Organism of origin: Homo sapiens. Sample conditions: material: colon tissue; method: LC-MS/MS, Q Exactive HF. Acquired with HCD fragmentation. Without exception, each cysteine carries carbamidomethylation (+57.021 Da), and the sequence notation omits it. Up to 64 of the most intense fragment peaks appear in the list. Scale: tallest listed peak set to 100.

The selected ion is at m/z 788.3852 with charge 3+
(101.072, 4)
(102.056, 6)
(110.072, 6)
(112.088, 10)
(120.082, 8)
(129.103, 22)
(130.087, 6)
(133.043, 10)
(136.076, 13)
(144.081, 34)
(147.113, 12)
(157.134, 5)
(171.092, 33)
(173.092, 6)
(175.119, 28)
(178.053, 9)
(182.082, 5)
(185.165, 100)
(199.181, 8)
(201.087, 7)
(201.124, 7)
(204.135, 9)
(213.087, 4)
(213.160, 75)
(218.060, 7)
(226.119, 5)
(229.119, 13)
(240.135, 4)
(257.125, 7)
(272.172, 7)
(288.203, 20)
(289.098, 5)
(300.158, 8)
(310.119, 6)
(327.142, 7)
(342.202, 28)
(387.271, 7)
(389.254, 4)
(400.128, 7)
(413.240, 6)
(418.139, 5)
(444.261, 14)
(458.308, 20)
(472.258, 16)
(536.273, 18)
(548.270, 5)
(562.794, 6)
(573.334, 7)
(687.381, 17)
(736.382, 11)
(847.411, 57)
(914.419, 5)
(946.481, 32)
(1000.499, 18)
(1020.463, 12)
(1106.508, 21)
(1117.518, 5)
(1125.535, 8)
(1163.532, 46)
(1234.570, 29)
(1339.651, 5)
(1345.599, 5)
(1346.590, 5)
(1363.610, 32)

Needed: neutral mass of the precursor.
2362.134 Da = 3 × (m/z − 1.00728).

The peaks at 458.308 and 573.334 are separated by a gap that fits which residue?
The two peaks differ by 115.026; this matches aspartate (D), residue mass 115.027.

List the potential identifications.
  YNPAVSRIVEAGCVCNDAVIR 90%

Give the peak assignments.
102.056 = imm E | 112.088 = imm R-NH3 | 133.043 = imm C(cam) | 136.076 = imm Y | 175.119 = y1 | 288.203 = y2 | 289.098 = internal-AGC | 300.158 = internal-VEA | 342.202 = internal-IVE | 387.271 = y3 | 413.240 = internal-IVEA | 418.139 = internal-EAGC | 458.308 = y4 | 573.334 = y5 | 687.381 = y6 | 847.411 = y7 | 946.481 = y8 | 1106.508 = y9 | 1163.532 = y10 | 1234.570 = y11 | 1345.599 = y12-H2O | 1346.590 = y12-NH3 | 1363.610 = y12

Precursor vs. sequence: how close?
Theory gives m/z 788.3913; the error is then -7.8 ppm.